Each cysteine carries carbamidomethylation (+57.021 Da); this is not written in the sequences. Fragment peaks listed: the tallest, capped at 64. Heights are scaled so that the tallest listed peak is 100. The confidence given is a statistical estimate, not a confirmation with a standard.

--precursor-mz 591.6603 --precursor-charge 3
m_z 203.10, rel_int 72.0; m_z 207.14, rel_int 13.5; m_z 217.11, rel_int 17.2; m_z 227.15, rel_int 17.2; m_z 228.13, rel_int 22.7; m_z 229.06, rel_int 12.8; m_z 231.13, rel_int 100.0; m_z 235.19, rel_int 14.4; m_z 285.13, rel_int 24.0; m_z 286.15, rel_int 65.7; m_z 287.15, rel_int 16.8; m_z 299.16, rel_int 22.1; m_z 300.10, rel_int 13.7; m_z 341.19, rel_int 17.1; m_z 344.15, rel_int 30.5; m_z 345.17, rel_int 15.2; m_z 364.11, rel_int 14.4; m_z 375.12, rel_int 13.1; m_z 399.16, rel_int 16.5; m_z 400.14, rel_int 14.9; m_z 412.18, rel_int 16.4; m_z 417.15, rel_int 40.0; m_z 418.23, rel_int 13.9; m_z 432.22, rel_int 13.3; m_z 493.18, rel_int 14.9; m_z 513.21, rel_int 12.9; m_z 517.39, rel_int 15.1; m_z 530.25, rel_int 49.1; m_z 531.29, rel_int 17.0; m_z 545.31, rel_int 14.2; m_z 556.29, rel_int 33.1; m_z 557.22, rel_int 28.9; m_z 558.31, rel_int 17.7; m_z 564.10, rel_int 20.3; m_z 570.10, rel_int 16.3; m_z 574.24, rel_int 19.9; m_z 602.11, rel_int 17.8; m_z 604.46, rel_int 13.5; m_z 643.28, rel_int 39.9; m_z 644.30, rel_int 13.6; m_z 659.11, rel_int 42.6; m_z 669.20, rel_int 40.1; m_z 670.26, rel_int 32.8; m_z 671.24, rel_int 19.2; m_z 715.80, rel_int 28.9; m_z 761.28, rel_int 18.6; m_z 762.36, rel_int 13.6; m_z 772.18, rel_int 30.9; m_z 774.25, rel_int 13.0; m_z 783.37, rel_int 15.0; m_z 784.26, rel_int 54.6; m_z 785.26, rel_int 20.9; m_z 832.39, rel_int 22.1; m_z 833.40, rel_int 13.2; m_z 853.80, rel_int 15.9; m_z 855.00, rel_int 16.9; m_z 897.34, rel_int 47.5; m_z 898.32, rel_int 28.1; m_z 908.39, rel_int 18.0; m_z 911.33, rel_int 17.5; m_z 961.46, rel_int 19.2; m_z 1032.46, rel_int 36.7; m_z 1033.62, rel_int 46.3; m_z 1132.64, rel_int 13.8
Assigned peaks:
y3 +SK[Butyryl]K: 432.22
y4 +L: 545.31
y6 +SE: 761.28
y7 +A: 832.39
y8 +E: 961.46
y9 +A: 1032.46
y11(2+) +AV: 602.11
y12(2+) +N: 659.11
y13(2+) +I: 715.80
y14(2+) +L: 772.18
b2 +TE: 231.13
b3 +L: 344.15
a2: 203.10
y7 iso1: 833.40
Peptide: TELINAVAEASELSK[Butyryl]K
Match confidence: speculative
Next best: TELINAVAEASELSKK[Butyryl], speculative
Measured neutral mass: 1771.959 Da

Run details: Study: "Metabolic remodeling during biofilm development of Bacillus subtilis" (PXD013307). Sample source (organism): Bacillus subtilis subsp. subtilis NCIB 3610 = ATCC 6051 = DSM 10. Experimental condition: strain: NCIB 3610; material: pellicle biofilm cells; time: 28 h. Cleavage enzyme: trypsin. Fragmentation was carried out by HCD. Expect fragment mass errors of up to 0.5 m/z.